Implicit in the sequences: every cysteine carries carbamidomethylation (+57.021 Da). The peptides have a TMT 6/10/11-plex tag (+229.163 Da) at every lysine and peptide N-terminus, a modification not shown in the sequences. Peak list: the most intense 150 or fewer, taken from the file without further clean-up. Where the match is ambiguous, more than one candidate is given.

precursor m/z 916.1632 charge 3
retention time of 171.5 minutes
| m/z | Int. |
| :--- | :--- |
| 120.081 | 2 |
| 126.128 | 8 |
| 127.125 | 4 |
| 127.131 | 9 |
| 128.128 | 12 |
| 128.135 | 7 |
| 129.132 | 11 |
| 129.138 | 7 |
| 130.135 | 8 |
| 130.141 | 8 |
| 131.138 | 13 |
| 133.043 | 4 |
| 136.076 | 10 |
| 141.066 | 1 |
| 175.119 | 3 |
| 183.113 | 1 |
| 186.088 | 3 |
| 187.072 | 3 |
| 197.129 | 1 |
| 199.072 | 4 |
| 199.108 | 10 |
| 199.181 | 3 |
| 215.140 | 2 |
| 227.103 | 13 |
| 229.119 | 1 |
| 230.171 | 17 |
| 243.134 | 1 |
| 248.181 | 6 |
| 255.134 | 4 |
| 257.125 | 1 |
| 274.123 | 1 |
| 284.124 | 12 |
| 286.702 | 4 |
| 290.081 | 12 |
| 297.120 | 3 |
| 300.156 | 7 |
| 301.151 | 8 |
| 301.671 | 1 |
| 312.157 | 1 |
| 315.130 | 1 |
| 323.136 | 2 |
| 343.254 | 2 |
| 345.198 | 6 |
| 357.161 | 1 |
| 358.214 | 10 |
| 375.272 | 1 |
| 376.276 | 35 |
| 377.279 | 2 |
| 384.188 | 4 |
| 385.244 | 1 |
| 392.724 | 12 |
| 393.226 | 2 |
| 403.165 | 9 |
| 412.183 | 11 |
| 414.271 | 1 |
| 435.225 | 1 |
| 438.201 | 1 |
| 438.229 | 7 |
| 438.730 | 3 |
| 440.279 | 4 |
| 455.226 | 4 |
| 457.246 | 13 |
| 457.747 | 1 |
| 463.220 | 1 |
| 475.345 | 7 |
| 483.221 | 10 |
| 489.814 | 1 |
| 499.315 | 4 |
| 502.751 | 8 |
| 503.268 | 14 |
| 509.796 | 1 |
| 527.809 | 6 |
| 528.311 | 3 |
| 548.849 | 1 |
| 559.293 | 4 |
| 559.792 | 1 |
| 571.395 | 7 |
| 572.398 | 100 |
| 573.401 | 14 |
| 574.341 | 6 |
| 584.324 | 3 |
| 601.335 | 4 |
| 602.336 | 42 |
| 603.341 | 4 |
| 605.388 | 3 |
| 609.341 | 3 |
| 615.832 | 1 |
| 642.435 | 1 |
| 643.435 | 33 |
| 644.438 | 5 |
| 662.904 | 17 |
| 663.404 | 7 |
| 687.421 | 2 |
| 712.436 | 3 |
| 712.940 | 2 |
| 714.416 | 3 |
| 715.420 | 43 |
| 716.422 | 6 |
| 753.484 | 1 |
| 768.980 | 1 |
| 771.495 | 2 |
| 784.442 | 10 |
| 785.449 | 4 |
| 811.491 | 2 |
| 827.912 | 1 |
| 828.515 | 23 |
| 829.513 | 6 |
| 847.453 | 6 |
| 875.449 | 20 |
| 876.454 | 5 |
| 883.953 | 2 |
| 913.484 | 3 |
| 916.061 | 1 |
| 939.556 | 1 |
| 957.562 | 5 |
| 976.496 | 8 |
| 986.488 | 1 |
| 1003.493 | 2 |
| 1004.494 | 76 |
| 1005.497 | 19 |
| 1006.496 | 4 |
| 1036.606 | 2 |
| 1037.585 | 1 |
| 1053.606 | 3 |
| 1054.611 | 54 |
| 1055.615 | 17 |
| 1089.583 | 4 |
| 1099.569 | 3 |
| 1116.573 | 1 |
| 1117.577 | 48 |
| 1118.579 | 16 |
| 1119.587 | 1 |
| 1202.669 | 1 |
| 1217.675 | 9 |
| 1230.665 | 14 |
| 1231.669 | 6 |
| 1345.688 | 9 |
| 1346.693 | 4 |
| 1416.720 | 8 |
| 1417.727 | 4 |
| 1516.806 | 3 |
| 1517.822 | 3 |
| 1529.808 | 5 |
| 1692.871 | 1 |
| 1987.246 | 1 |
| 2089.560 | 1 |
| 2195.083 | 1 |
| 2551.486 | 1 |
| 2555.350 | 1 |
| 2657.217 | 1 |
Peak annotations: 572.40 (y3+), 1004.49 (b7+), 1054.61 (y8+), 1117.58 (b8+), 715.42 (b5+), 602.34 (b4+), 376.28 (y1+), 643.44 (y4+), 828.52 (y6+), 875.45 (b6+), 1005.50 (b7+ isotope), 230.17 (intact tag), 1055.62 (y8+ isotope), 1118.58 (b8+ isotope), 503.27 (b3+), 573.40 (y3+ isotope), 1230.67 (b9+), 131.14 (reporter ion), 227.10 (internal-PE), 290.08 (internal-CE), 128.13 (reporter ion), 284.12 (internal-PEG), 412.18 (internal-PEGQ), 129.13 (reporter ion), 199.11 (internal-PE-CO), 483.22 (internal-PEGQA), 136.08 (immonium Y), 403.17 (internal-LCE), 1345.69 (b10+), 1217.68 (y9+), 127.13 (reporter ion), 130.14 (reporter ion), 976.50 (a7+), 130.14 (reporter ion), 126.13 (reporter ion), 1416.72 (b11+), 300.16 (internal-IN(deam)A), 475.35 (y2+), 128.14 (reporter ion), 129.14 (reporter ion), 716.42 (b5+ isotope), 345.20 (b1+), 527.81 (y8++), 1231.67 (b9+ isotope), 574.34 (a4+), 847.45 (a6+), 829.51 (y6+ isotope), 957.56 (y7+), 1529.81 (b12+), 644.44 (y4+ isotope), 876.45 (b6+ isotope), 1417.73 (b11+ isotope), 1006.50 (b7+ 2nd isotope), 133.04 (immonium C(cam)), 603.34 (b4+ isotope), 127.13 (reporter ion), 1089.58 (a8+), 1346.69 (b10+ isotope), 286.70 (y3++), 297.12 (internal-EGQ-H2O), 1099.57 (b8-H2O+), 584.32 (b4-H2O+), 609.34 (y9++), 186.09 (internal-GQ), 528.31 (y8++ isotope), 187.07 (internal-N(deam)A), 377.28 (y1+ isotope), 771.50 (y5+), 215.14 (internal-EL-CO), 687.42 (a5+), 1036.61 (y8-H2O+), 811.49 (y6-NH3+), 257.13 (internal-GQA), 463.22 (internal-N(deam)ALY), 229.12 (internal-IN(deam)), 1692.87 (b13+), 243.13 (internal-EL), 274.12 (internal-LC), 315.13 (internal-EGQ), 939.56 (y7-H2O+), 1037.59 (y8-NH3+), 1202.67 (a9+), 1119.59 (b8+ 2nd isotope), 197.13 (internal-PV), 986.49 (b7-H2O+)
Likeliest peptide: DGTVLCELIN(deam)ALYPEGQAPVK
How sure: high
Close rivals: none found
Chemical formula: C117[13C]8H202N26[15N]2O38S
Taxon: Homo sapiens

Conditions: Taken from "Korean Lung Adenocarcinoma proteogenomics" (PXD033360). Taxonomy: Homo sapiens. Digestion of the proteins employed trypsin. Setup: Q Exactive, HCD.